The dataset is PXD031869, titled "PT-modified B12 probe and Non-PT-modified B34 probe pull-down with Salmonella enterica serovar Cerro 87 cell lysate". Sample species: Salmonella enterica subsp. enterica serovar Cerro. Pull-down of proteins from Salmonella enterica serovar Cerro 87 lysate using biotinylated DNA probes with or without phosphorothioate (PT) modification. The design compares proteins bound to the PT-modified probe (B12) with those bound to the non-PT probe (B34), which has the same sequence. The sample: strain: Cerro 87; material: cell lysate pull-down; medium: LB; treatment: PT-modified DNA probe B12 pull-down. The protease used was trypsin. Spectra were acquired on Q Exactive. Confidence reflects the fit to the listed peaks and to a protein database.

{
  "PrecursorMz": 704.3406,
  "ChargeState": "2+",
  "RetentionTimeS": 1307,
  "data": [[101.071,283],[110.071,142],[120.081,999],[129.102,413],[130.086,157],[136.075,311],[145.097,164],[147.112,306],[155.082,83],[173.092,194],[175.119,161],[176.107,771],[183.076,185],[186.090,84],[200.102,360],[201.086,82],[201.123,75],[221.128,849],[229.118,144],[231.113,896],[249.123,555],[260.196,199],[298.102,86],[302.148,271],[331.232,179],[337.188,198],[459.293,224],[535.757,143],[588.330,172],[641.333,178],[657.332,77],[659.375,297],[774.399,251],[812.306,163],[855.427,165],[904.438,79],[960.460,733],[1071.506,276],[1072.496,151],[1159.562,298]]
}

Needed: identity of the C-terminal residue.
K (lysine).

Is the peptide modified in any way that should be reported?
No modification to report.

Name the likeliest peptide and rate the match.
FTAQGEDAEQALK
Match confidence: 0.99

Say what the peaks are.
- 147.112: y1
- 260.196: y2
- 331.232: y3
- 459.293: y4
- 588.330: y5
- 659.375: y6
- 774.399: y7
- 960.460: y9
- 1159.562: y11
- 249.123: b2
- 129.102: y1-H2O
- 130.086: y1-NH3
- 1071.506: y10-NH3
- 535.757: y10-H2O 2+
- 231.113: b2-H2O
- 302.148: b3-H2O
- 221.128: a2
- 145.097: TA-CO internal
- 155.082: TA-H2O internal
- 173.092: TA internal
- 183.076: AE-H2O internal
- 200.102: AQ internal
- 201.086: AE internal
- 101.071: Q immonium
- 120.081: F immonium

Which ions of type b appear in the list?
b2.

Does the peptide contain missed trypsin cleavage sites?
None were missed.